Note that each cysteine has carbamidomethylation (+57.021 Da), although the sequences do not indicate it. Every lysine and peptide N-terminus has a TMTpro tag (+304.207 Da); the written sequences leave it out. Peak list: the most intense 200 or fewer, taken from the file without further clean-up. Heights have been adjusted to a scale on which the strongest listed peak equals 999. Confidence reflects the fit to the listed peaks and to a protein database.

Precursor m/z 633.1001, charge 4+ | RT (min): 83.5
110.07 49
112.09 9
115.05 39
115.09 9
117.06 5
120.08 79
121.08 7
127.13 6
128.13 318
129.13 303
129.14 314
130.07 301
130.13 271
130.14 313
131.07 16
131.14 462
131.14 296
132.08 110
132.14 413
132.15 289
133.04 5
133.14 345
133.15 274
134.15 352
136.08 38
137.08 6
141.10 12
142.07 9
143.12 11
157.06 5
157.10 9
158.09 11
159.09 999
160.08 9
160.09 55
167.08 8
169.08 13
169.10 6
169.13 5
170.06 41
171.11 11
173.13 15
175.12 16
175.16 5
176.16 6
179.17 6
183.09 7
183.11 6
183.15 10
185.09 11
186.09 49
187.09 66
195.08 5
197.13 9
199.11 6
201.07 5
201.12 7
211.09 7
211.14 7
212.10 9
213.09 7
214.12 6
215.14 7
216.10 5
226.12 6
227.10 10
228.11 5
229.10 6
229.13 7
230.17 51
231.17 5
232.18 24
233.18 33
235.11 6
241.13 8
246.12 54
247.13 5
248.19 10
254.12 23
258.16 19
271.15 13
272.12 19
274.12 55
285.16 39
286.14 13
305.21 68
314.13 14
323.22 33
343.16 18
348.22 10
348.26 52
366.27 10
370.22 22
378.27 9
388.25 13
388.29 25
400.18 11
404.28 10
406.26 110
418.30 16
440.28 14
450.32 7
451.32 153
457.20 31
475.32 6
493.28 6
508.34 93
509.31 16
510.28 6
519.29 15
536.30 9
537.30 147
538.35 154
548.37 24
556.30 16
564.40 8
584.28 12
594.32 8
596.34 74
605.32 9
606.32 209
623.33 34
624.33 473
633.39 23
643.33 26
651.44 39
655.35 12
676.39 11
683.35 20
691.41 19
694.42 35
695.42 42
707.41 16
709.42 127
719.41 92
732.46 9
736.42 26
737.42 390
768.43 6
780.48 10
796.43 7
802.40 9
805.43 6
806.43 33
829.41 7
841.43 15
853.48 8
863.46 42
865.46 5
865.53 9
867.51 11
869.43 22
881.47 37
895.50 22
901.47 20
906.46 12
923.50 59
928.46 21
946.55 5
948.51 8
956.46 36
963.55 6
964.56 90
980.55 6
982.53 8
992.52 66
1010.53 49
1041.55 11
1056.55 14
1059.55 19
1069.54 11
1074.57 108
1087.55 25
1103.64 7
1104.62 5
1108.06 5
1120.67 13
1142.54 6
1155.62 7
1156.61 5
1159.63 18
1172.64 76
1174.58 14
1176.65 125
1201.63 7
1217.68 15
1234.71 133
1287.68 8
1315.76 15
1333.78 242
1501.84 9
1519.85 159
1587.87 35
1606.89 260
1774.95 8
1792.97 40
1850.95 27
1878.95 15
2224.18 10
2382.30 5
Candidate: TMSLWSWVNRPSELSK
ID confidence: 0.99
Mods: only the fixed ones
Monoisotopic mass: 2528.3707 Da
Precursor mass error: +0.3 ppm
Matched intensity: 75%
Backbone bonds with an ion: 15 of 15
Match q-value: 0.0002
Protein: Myotubularin-related protein 9 (Mtmr9, A6K6G4)
Location: 454-469
Protein's organism: Rattus norvegicus
Stretches of unproven order: none
Labelled peaks: 112.09 [imm(R-NH3)] | 127.13 [reporter ion] | 128.13 [reporter ion] | 129.13 [reporter ion] | 129.14 [reporter ion] | 130.13 [reporter ion] | 130.14 [reporter ion] | 131.14 [reporter ion] | 131.14 [reporter ion] | 132.14 [reporter ion] | 132.15 [reporter ion] | 133.14 [reporter ion] | 133.15 [reporter ion] | 134.15 [reporter ion] | 157.10 [int PS-CO] | 159.09 [imm(W)] | 160.09 [imm(W) M+1] | 167.08 [int PS-H2O] | 173.13 [int SL-CO] | 183.11 [int SL-H2O] | 185.09 [int PS] | 201.12 [int SL] | 214.12 [int VN] | 246.12 [int WS-CO] | 247.13 [int WS-CO M+1] | 271.15 [int NR] | 274.12 [int WS] | 305.21 [intact tag] | 314.13 [int PSE] | 370.22 [int VNR] | 378.27 [a1] | 406.26 [b1] | 451.32 [y1] | 509.31 [a2] | 519.29 [b2-H2O] | 536.30 [y11^3+] | 537.30 [b2] | 538.35 [y2] | 556.30 [int WVNR] | 596.34 [a3] | 606.32 [b3-H2O] | 624.33 [b3] | 651.44 [y3] | 709.42 [a4] | 719.41 [b4-H2O] | 737.42 [b4] | 780.48 [y4] | 867.51 [y5] | 895.50 [a5] | 923.50 [b5] | 946.55 [y6-H2O] | 964.56 [y6] | 982.53 [a6] | 992.52 [b6-H2O] | 1010.53 [b6] | 1103.64 [y7-NH3] | 1120.67 [y7] | 1217.68 [y8-NH3] | 1234.71 [y8] | 1315.76 [y9-H2O] | 1333.78 [y9] | 1501.84 [y10-H2O] | 1519.85 [y10] | 1606.89 [y11] | 1774.95 [y12-H2O] | 1792.97 [y12] | 1850.95 [a13] | 1878.95 [b13]

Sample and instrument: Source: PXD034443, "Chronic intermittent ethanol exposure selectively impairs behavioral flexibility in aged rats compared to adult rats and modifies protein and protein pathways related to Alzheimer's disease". Sample: Rattus norvegicus. Sample conditions: material: hippocampus; time: aged (70 weeks old at start); tmt mix: ethanol gavage and water gavage rats; fraction: 23. Enzyme: trypsin. For these measurements the instrument was Q Exactive HF.